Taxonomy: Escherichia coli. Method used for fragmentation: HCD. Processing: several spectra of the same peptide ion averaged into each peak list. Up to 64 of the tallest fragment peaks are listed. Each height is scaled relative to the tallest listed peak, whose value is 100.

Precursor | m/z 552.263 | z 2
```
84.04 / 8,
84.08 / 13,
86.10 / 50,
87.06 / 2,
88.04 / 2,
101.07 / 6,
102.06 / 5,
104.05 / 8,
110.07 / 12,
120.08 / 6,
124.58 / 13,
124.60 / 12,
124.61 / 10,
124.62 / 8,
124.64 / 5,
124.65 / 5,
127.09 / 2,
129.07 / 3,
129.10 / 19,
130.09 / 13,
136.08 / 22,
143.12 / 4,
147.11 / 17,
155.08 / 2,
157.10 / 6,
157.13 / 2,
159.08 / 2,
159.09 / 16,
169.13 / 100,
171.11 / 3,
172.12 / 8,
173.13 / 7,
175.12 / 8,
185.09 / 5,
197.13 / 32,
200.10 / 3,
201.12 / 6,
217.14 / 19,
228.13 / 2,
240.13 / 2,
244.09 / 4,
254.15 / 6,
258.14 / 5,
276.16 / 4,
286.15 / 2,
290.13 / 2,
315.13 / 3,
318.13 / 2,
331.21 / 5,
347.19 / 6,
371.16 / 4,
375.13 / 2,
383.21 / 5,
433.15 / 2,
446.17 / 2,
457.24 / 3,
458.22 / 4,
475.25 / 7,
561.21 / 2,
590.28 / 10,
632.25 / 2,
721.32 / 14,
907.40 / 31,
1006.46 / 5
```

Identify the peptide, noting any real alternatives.
* PVWMDQAEK, probability 0.99

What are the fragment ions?
ion	m/z
imm E-H2O	84.04
imm K-NH3	84.08
imm D	88.04
imm Q	101.07
imm E	102.06
imm M	104.05
y1-H2O	129.10
y1-NH3	130.09
y1	147.11
imm W	159.09
a2	169.13
b2	197.13
internal-QA	200.10
internal-DQ	244.09
y2-H2O	258.14
y2	276.16
internal-VW	286.15
internal-WM-CO	290.13
internal-DQA	315.13
internal-WM	318.13
y3	347.19
internal-MDQ	375.13
b3	383.21
internal-WMD	433.15
internal-MDQA	446.17
y4-H2O	457.24
y4-NH3	458.22
y4	475.25
internal-WMDQ	561.21
y5	590.28
y6	721.32
y7	907.40
y8	1006.46

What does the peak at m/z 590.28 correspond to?
The peak at m/z 590.28 is assigned to y5, which represents the last 5 residues (DQAEK), charge 1+.

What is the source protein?
Uncharacterized protein YbfA (ybfA, P0AAU2), residues 54 to 62.